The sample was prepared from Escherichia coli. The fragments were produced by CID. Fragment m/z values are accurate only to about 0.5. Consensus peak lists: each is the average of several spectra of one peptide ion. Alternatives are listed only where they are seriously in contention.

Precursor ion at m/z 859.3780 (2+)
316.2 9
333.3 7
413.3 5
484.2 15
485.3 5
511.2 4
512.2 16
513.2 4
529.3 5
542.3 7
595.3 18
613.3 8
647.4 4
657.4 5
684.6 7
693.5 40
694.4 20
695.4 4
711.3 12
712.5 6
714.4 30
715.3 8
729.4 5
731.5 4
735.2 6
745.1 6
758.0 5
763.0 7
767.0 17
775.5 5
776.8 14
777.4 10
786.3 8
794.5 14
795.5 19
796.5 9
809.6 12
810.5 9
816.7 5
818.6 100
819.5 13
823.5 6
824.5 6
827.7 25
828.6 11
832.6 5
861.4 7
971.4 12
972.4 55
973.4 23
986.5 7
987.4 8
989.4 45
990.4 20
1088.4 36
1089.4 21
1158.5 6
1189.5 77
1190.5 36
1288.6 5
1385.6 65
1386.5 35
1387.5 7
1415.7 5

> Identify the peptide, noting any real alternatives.
QGM(ox)PVTVQFGDEAGHE - almost certain, 99%

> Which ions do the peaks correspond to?
b3-NH3 at 316.2 | b5-H2O at 511.2 | b5-NH3 at 512.2 | b5-NH3 isotope at 513.2 | b5 at 529.3 | y5 at 542.3 | y11++ at 595.3 | b6-NH3 at 613.3 | y6 at 657.4 | y13++ at 693.5 | b7-H2O at 711.3 | y7 at 714.4 | y7 isotope at 715.3 | b7 at 729.4 | y14++ at 767.0 | y15++ at 795.5 | y8 at 861.4 | y9-H2O at 971.4 | y9-NH3 at 972.4 | y9-NH3 isotope at 973.4 | b9-H2O at 986.5 | b9-NH3 at 987.4 | y9 at 989.4 | y9 isotope at 990.4 | y10 at 1088.4 | y10 isotope at 1089.4 | b11-H2O at 1158.5 | y11 at 1189.5 | y11 isotope at 1190.5 | y13 at 1385.6 | y13 isotope at 1386.5 | b14-H2O at 1415.7